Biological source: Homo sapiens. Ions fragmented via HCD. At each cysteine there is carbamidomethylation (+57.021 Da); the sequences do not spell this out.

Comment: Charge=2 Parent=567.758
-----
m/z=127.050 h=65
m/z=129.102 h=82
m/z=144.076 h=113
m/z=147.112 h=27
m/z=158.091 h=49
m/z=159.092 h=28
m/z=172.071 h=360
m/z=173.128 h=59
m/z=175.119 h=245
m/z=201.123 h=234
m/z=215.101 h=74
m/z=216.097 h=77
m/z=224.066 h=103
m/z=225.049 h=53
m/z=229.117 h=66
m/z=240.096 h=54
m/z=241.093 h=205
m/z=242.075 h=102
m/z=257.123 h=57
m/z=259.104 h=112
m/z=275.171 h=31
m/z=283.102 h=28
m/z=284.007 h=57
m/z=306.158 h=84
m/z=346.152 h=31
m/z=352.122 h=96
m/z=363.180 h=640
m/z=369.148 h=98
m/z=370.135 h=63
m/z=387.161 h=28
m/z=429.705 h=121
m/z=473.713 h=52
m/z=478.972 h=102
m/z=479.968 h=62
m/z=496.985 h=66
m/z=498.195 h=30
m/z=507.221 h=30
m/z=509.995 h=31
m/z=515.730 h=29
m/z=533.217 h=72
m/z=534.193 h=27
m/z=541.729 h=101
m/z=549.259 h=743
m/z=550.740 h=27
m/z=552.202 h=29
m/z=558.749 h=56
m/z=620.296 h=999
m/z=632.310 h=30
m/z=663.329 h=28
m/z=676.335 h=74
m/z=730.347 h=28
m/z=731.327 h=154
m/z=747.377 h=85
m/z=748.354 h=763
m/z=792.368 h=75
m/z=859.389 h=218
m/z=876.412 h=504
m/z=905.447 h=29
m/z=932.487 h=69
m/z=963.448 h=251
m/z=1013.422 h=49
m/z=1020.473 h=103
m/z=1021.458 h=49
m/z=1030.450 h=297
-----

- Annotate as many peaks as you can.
  144.08: a2, 158.09: y1-NH3, 159.09: immonium W, 172.07: b2, 175.12: y1, 216.10: internal SQ, 241.09: b3-H2O, 242.08: b3-NH3, 257.12: internal QQ, 259.10: b3, 306.16: y2, 346.15: y3-NH3, 363.18: y3, 369.15: b4-H2O, 370.14: b4-NH3, 387.16: b4, 473.71: y8-NH3++, 498.20: b5-NH3, 549.26: y4, 558.75: prec-H2O++, 620.30: y5, 731.33: y6-NH3, 748.35: y6, 859.39: y7-NH3, 876.41: y7, 963.45: y8, 1020.47: y9

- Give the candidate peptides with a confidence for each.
  NGSQQAWGMR 99%

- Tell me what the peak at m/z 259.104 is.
  The peak at m/z 259.104 belongs to b3, i.e. the first 3 residues (NGS), charge 1+.

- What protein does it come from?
  Band 4.1-like protein 5 (EPB41L5, Q9HCM4), residues 403 to 412.

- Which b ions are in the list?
  b2, b3 and b4.